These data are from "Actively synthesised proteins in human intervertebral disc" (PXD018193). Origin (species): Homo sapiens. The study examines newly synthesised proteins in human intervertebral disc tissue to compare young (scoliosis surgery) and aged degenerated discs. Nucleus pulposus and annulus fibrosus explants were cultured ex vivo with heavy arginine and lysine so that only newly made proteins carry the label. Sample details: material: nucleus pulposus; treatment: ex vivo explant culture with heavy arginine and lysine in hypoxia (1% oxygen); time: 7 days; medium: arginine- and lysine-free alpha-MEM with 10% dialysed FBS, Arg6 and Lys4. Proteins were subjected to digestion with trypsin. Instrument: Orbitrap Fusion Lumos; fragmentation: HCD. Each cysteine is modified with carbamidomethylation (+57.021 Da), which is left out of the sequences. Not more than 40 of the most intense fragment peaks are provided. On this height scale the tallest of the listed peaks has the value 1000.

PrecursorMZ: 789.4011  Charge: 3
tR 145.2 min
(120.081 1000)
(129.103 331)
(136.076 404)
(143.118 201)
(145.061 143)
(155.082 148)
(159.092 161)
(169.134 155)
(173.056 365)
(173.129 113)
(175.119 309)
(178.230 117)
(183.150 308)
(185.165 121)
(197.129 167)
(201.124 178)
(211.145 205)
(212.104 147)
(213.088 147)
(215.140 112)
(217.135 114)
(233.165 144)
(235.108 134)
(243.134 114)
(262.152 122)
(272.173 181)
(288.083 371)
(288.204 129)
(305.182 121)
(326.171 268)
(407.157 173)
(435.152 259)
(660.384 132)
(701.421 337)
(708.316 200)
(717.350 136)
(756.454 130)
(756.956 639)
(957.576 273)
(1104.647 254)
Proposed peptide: (carb)-EDFLEQSEQLFGAKPVSLTGK
Confidence: tentative, 40%
Not ruled out: something unlisted - tentative, 60%
Peak labels: 120.081 immonium F, 288.083 b2, 173.056 b1, 701.421 y7, 129.103 y1-H2O, 957.576 y10, 435.152 b3, 1104.647 y11, 201.124 y4-NH3++, 407.157 a3, 145.061 a1, 305.182 y3